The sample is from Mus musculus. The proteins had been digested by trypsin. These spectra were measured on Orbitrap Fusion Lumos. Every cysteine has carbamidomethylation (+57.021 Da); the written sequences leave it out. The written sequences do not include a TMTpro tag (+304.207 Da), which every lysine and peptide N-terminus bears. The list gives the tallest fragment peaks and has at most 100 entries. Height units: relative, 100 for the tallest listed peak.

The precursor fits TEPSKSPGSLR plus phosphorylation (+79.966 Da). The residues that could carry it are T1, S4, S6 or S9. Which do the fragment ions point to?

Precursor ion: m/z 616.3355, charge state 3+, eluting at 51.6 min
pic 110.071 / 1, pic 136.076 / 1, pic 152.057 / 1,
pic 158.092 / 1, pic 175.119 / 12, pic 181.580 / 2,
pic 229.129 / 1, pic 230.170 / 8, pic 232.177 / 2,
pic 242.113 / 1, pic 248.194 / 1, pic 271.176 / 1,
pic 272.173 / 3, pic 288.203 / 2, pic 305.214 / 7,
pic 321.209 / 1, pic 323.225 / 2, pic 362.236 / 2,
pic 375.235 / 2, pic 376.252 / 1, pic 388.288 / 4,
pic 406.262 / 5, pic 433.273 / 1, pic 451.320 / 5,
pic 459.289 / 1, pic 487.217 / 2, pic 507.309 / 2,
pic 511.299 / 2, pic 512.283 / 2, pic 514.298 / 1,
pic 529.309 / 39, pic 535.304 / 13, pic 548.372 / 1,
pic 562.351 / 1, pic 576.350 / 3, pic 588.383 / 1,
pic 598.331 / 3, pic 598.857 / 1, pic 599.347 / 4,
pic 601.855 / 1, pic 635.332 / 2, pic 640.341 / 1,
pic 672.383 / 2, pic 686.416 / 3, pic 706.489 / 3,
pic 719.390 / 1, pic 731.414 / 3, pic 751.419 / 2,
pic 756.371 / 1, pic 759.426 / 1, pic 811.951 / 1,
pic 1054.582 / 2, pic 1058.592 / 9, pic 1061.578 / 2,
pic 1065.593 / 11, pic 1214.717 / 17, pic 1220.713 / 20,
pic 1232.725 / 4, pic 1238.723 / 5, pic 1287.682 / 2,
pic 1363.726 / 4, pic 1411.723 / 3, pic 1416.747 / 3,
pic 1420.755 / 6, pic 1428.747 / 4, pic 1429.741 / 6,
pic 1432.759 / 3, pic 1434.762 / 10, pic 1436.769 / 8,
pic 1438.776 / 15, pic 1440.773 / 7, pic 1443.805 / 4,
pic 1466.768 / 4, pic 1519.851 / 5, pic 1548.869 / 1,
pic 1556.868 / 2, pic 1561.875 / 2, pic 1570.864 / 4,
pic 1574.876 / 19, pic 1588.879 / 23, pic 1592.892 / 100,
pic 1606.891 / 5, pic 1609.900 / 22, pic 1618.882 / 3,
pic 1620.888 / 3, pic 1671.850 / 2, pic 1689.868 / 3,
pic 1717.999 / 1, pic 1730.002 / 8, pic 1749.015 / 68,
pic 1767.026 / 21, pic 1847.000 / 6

What is seen for b(5)^2 at 576.350 and b(4) at 719.390 fits S6 and does not fit S4. Modification at S6 explains y(3) at 375.235 and y(5) at 529.309; modification at S9 does not. Placement on S6 fits b(1) at 406.262, b(2) at 535.304 and b(5)^2 at 576.350; placement on T1 does not. S6 is the modified position, so the peptide reads TEPSKS[Phospho]PGSLR.

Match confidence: very high, 99%
Peak assignments: y(1) (175.119) | y(2) (288.203) | y(3) (375.235) | y(5) (529.309) | b(1) (406.262) | b(2) (535.304) | b(4) (719.390) | b(5)^2 (576.350) | y(1)-17 (158.092) | y(2)-17 (271.176) | y(5)-18 (511.299) | y(5)-17 (512.283) | y(6)-98 (598.331) | y(9)-98 (1214.717) | y(10)-98^2 (672.383) | b(6)-98 (1220.713) | b(9)-98^2 (731.414) | a(2) (507.309) | parent (1847.000) | internal PGS (242.113) | whole tag (305.214)